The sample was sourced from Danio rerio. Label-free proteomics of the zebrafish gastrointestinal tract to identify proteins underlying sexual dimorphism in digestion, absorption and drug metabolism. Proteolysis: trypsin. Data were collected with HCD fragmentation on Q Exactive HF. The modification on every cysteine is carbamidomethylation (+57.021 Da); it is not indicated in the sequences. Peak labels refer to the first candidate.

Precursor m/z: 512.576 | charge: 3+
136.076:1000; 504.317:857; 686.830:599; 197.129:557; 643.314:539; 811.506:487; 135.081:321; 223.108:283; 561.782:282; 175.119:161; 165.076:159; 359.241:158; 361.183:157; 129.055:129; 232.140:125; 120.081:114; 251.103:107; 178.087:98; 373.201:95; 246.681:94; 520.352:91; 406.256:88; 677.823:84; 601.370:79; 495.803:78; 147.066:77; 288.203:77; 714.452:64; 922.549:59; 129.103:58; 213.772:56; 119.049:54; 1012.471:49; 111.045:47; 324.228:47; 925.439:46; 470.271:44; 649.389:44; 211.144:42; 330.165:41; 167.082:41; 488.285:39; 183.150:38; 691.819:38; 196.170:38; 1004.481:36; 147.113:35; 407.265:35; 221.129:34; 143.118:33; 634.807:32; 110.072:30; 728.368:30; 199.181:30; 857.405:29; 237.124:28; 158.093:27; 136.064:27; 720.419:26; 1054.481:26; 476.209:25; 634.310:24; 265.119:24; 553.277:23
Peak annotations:
120.081 immonium F
136.076 immonium Y
158.093 y1-17
175.119 y1
223.108 a2
232.140 y2
237.124 YT-28 internal
251.103 b2
265.119 YT internal
361.183 y3
373.201 y6^2
476.209 y4
561.782 y9^2
634.310 y10-18^2
634.807 y10-18^2 13C
643.314 y10^2
677.823 y11-18^2
686.830 y11^2
728.368 y6-17
857.405 y7-17
1004.481 y8-17
Possible identities:
1) YSYTFELRDEGR [99%]
Mods: none
Molecular formula: C68H98N18O23
Calculated monoisotopic mass: 1534.7052 Da
Explained intensity: 46%
Protein match: Carboxypeptidase B (cpb1, F1QJN9)
Protein positions: 372-383
Protein's organism: Danio rerio